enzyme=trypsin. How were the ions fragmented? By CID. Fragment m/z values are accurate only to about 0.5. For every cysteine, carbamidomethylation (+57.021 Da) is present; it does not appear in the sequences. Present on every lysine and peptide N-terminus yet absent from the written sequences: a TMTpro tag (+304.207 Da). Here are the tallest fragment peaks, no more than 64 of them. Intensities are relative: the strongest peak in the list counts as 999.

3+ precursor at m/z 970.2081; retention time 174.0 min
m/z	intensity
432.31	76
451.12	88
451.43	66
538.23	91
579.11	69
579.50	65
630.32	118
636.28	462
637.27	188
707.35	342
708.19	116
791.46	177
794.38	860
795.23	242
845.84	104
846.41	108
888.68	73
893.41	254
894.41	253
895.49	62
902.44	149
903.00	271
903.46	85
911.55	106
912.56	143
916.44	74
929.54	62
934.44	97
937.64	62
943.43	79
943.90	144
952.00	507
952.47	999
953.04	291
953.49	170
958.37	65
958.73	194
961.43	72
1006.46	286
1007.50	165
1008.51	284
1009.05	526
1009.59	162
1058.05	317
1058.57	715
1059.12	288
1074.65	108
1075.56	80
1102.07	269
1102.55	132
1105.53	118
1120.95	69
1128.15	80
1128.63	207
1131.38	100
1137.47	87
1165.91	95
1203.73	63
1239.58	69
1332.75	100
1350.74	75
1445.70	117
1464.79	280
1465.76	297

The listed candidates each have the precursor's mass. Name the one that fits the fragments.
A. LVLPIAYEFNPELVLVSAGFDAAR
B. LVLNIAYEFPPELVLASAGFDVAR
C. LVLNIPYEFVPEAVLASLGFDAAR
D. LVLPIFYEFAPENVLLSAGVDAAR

Option A. Matched ions (b and y): 14 for A, 5 for B, 4 for C and 3 for D.

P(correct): 0.99
Fragment annotation: 432.31 is y4 | 579.11 is y5 | 630.32 is b3 | 636.28 is y6 | 637.27 is y6 iso1 | 707.35 is y7 | 708.19 is y7 iso1 | 794.38 is y8 | 795.23 is y8 iso1 | 846.41 is b12++ | 893.41 is y9 | 903.00 is b13++ | 911.55 is b6 | 952.47 is b14++ | 1006.46 is y10 | 1007.50 is y10 iso1 | 1009.05 is b15++ | 1058.57 is b16++ | 1074.65 is b7 | 1075.56 is b7 iso1 | 1102.07 is b17++ | 1105.53 is y11 | 1128.15 is b18-H2O++ | 1137.47 is b18++ | 1165.91 is b19++ | 1203.73 is b8 | 1350.74 is b9 | 1464.79 is b10 | 1465.76 is b10 iso1